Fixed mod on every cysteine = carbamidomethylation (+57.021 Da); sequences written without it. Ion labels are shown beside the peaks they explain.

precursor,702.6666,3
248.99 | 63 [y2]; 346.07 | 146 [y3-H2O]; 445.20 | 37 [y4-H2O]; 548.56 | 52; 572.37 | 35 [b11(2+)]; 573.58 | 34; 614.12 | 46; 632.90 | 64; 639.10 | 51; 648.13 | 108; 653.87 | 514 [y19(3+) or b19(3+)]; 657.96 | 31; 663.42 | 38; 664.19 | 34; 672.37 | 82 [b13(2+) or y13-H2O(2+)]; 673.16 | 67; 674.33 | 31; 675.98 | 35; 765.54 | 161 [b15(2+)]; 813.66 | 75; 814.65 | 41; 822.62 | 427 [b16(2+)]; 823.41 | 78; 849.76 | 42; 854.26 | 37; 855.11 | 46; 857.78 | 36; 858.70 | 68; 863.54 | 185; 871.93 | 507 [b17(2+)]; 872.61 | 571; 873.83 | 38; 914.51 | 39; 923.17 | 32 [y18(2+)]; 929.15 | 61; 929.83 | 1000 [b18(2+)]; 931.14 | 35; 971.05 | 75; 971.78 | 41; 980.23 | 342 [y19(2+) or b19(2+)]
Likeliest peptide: FNSKNGPGQRGTVADNVDTE (0.90)
Modifications: none; Chemical formula: C86H136N28O34; Precursor error: +0.3 ppm; Cleavages seen: 6 of 19; Species: Schizosaccharomyces pombe; Order not shown by the fragments: F1-N2, S3-G11, T12-D15, T19-E20

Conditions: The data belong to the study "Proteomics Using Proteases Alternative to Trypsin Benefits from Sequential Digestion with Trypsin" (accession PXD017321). Sample origin: Schizosaccharomyces pombe OY26. Sample conditions: strain: oy26; material: whole cell lysate; extract: in-gel digest with GluC. The proteins underwent Glu-C digestion. Precursors were fragmented using CID; instrument: LTQ Orbitrap Elite. Low-resolution MS/MS; allow 0.5 m/z on fragment masses.